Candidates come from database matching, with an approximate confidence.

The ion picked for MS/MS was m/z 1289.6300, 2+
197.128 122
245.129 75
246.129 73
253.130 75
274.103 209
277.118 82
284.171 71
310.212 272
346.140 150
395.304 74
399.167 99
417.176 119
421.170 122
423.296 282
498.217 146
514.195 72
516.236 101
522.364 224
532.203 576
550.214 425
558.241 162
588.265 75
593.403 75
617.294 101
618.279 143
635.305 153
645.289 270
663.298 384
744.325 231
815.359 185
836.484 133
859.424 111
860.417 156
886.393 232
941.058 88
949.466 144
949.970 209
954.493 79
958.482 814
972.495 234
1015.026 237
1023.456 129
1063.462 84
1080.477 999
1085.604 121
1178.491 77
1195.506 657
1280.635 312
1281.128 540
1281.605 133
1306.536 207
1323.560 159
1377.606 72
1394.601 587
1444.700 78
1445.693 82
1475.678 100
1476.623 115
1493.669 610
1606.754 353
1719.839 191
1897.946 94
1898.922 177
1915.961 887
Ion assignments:
284.171 y2 +HK
558.241 y4 +C[Carbamidomethyl]N
744.325 y5 +W
815.359 y6 +A
886.393 y7 +A
1023.456 y8 +H
1080.477 y9 +G
1195.506 y10 +N[Deamidated]
1323.560 y11 +Q
1394.601 y12 +A
1493.669 y13 +V
1606.754 y14 +I
1719.839 y15 +L
860.417 y15²⁺
1915.961 y17 +PV
958.482 y17²⁺
1015.026 y18²⁺ +I
277.118 b2 +EF
550.214 b5 +SAD
663.298 b6 +I
859.424 b8 +PV
972.495 b9 +L
1306.536 y11-NH3
1898.922 y17-NH3
949.970 y17-NH3²⁺
346.140 b3-H2O
417.176 b4-H2O
532.203 b5-H2O
645.289 b6-H2O
954.493 b9-H2O
635.305 a6
197.128 int. PV
274.103 int. SAD
310.212 int. IPV
421.170 int. FSAD
423.296 int. IPVL
522.364 int. PVLIV
593.403 int. PVLIVA
Putative peptide: EFSADIPVLIVAQN[Deamidated]GHAAWC[Carbamidomethyl]NHK
Confidence in the match: 0.99
Competing matches: none close
PTMs: deamidation on N14 and carbamidomethylation on C20
Molecular formula: C115H172N32O34S
Calculated mass: 2577.2434 Da
Error: +0.8 ppm
Bond coverage: 16 of 22
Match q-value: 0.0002
Observed mass: 2577.245 Da

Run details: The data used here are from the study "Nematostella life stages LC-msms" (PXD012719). The sample was obtained from Nematostella vectensis. Peptides were generated by digestion with trypsin. MS2 spectra: HCD, acquired on Q Exactive.